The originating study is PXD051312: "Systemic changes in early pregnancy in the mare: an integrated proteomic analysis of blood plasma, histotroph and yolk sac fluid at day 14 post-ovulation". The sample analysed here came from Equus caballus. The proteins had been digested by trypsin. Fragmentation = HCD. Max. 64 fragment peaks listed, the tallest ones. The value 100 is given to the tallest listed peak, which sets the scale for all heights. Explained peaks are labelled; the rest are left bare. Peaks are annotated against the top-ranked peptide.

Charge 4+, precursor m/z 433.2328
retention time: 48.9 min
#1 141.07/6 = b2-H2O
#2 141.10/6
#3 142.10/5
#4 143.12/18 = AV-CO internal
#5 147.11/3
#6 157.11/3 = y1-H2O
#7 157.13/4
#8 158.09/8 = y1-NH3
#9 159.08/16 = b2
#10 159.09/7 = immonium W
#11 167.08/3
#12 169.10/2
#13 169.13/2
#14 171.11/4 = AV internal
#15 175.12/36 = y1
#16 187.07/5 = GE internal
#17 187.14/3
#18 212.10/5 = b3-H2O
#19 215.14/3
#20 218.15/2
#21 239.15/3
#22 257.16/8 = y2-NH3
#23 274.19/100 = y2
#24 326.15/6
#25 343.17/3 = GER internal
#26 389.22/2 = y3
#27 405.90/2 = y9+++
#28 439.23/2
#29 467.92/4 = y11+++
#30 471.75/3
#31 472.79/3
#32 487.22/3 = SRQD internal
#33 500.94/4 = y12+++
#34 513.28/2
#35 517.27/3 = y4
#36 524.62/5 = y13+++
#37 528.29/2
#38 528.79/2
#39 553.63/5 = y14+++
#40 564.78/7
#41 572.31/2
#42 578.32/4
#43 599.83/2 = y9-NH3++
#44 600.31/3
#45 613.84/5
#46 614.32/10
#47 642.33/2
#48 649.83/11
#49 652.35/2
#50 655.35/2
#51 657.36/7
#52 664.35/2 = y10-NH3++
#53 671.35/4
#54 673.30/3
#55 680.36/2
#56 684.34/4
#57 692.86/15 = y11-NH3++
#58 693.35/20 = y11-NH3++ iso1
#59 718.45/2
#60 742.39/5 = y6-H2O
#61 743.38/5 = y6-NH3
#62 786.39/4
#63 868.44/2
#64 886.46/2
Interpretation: ASAVGERLWSRQDVR
Confidence: very strong
Calculated mass: 1728.9020 Da
Intensity explained: 69%
Bond coverage: 9 of 14
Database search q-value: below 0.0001
Protein: Beta-hexosaminidase (HEXB, F6VE62)
Location: 487-501
Observed mass: 1728.902 Da
Order taken from the database: G5-E6, R7-R11